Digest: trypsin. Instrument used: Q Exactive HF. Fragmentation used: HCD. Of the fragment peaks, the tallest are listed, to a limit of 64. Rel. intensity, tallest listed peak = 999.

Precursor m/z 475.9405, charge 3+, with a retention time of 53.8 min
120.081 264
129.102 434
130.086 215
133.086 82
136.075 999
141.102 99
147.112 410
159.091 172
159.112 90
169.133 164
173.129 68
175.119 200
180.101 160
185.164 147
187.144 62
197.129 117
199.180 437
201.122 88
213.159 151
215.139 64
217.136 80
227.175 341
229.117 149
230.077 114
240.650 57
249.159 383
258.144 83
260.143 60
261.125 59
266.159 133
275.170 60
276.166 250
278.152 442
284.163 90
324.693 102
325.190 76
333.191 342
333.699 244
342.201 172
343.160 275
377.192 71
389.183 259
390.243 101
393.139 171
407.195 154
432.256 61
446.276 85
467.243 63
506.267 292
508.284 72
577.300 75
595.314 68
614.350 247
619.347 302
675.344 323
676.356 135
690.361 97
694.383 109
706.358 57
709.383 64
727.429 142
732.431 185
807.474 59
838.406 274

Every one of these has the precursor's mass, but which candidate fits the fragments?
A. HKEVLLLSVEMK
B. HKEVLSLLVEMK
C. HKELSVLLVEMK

C
Matches among the b and y ions: 5 for A, 9 for B and 11 for C.

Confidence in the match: 99%
Interpreted peaks: [(147.112, "y1"), (278.152, "y2"), (407.195, "y3"), (506.267, "y4"), (619.347, "y5"), (732.431, "y6"), (266.159, "b2"), (508.284, "b4"), (595.314, "b5"), (694.383, "b6"), (807.474, "b7"), (129.102, "y1-H2O"), (130.086, "y1-NH3"), (260.143, "y2-H2O"), (261.125, "y2-NH3"), (389.183, "y3-H2O"), (377.192, "b3-H2O"), (577.300, "b5-H2O"), (342.201, "internal LVE")]